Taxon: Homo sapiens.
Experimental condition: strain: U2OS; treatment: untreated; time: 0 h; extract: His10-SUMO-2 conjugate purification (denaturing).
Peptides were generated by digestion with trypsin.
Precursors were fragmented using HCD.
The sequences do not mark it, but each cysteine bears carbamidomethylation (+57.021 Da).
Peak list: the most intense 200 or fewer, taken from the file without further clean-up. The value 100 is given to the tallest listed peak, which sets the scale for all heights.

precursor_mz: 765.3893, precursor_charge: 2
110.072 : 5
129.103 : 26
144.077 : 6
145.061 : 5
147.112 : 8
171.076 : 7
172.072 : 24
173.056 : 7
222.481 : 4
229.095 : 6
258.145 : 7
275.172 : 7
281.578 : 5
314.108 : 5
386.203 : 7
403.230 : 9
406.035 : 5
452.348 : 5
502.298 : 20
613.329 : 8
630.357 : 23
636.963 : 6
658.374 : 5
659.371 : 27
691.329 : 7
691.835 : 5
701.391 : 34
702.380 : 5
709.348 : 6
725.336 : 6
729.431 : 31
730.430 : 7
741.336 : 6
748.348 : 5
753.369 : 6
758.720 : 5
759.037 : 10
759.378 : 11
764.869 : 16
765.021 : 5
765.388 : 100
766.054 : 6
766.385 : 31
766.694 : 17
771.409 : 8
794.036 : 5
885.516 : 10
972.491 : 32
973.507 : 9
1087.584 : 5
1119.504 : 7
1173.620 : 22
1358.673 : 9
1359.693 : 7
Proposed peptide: (+43.01)-QGQSNSGVVQVQQK - 0.99
Mods: carbamylation on the N-terminus; Intensity explained: 48%; From protein: Nucleosome-remodeling factor subunit BPTF (BPTF, Q12830); Location: 2120-2133; Measured neutral mass: 1528.764 Da
What each peak is: 147.112 -> y1, 275.172 -> y2, 403.230 -> y3, 502.298 -> y4, 630.357 -> y5, 729.431 -> y6, 885.516 -> y8, 1173.620 -> y11, 172.072 -> b1, 229.095 -> b2, 129.103 -> y1-H2O, 258.145 -> y2-NH3, 386.203 -> y3-NH3, 613.329 -> y5-NH3, 144.077 -> a1, 765.388 -> p(2+), 730.430 -> y6 13C